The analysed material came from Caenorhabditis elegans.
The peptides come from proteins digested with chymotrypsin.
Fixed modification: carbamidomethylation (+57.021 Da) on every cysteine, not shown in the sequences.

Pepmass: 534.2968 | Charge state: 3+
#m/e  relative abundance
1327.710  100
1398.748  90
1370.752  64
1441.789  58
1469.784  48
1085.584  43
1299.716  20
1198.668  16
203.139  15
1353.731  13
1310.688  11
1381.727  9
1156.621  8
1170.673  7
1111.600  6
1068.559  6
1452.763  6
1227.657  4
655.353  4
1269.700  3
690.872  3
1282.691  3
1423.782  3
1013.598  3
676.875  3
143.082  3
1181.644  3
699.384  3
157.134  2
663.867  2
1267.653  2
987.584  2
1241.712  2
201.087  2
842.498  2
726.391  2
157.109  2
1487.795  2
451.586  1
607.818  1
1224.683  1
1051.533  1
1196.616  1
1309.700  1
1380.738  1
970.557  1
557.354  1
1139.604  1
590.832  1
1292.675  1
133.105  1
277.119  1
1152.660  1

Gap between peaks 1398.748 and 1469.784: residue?
The gap is 71.036, which matches alanine (A), residue mass 71.037.

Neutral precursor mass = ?
Take the m/z, subtract 1.00728, multiply what remains by 3, and you get 1599.869 Da.

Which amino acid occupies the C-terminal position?
Leucine or isoleucine, i.e. L/I.

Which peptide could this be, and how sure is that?
* RKGSKERQDLEAAL - 0.99

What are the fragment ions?
1327.71 is b11, 1398.75 is b12, 1370.75 is a12, 1441.79 is a13, 1469.78 is b13, 1085.58 is b9, 1299.72 is a11, 1198.67 is b10, 203.14 is y2, 1310.69 is b11-NH3, 1381.73 is b12-NH3, 1170.67 is a10, 1068.56 is b9-NH3, 1452.76 is b13-NH3, 655.35 is b11-H2O^2, 690.87 is b12-H2O^2, 143.08 is int(AA), 1181.64 is b10-NH3, 201.09 is int(EA), 842.50 is b7, 726.39 is b13-H2O^2, 1309.70 is b11-H2O, 1380.74 is b12-H2O, 970.56 is b8, 557.35 is b5, 590.83 is b10-H2O^2

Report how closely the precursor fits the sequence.
The calculated m/z is 534.2970, so the error is -0.4 ppm.